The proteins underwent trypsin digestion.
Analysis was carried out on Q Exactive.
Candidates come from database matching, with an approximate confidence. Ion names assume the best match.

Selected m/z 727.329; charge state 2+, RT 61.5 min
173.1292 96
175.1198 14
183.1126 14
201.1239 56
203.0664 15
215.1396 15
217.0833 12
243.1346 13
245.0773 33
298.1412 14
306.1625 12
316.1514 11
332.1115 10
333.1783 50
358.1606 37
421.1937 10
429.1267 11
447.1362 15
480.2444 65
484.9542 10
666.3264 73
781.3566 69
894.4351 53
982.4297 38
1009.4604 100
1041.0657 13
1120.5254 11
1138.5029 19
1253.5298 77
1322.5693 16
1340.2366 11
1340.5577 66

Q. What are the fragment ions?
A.
333.1783: y3 +GEK
480.2444: y4 +F
666.3264: y5 +W
781.3566: y6 +D
894.4351: y7 +L
1009.4604: y8 +D
1138.5029: y9 +E
1253.5298: y10 +D
1340.5577: y11 +S
201.1239: b2 +LS
316.1514: b3 +D
1322.5693: y11-H2O
183.1126: b2-H2O
298.1412: b3-H2O
173.1292: a2
203.0664: int SD
217.0833: int DE-CO
245.0773: int DE
332.1115: int SDE
358.1606: int EDL
447.1362: int SDED

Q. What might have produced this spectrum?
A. LSDEDLDWFGEK
Confidence in the match: 0.99
Next best: -

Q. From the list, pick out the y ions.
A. y3, y4, y5, y6, y7, y8, y9, y10 and y11.

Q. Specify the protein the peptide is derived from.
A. CscK, fructokinase (cscK, Q57FQ6), residues 185 to 196.

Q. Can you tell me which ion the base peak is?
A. Identity of m/z 1009.4604: y8 - the last 8 residues (DLDWFGEK), charge 1+.

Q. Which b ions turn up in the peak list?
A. b2 and b3.